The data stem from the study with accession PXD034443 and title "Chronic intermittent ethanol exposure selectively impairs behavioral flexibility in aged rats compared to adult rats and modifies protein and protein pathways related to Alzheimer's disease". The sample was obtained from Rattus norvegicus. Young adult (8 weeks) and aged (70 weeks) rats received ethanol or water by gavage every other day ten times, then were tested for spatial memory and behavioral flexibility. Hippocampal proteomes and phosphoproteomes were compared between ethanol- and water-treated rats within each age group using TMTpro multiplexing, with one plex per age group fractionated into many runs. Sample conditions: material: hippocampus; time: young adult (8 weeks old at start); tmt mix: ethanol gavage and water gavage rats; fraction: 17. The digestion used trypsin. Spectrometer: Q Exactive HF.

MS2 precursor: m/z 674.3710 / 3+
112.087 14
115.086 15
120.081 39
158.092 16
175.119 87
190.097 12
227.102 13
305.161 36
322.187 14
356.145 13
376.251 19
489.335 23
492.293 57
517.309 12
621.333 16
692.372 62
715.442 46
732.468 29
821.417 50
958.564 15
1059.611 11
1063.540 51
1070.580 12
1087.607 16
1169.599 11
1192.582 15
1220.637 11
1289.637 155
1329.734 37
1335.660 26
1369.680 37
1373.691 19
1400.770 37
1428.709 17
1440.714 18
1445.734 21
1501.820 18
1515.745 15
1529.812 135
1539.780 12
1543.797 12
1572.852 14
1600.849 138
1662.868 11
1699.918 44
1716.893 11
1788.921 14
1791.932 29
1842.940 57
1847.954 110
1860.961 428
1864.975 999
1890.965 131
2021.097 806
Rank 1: [TMTpro]-ALSRPEELEAEAVFR [0.99]
PTMs: a TMTpro tag on the N-terminus; Formula: C83[13C]7H146N22[15N]2O28; Monoisotopic mass: 2020.0914 Da; Intensity explained: 51%; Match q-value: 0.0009; Precursor neutral mass: 2020.091 Da; Termini: one end was not made by the enzyme; Order taken from the database: none
Explained peaks:
ion	m/z
imm R-NH3	112.087
imm F	120.081
y1-NH3	158.092
y1	175.119
y2-NH3	305.161
y2	322.187
int PEE	356.145
b1	376.251
b2	489.335
y4	492.293
y5	621.333
y6	692.372
b4-NH3	715.442
b4	732.468
y7	821.417
b6	958.564
a7	1059.611
y9	1063.540
b7-NH3	1070.580
b7	1087.607
y10	1192.582
y11	1289.637
b9	1329.734
b10	1400.770
y12-NH3	1428.709
y12	1445.734
a11	1501.820
y13-NH3	1515.745
b11	1529.812
a12	1572.852
b12	1600.849
b13	1699.918
precursor	2021.097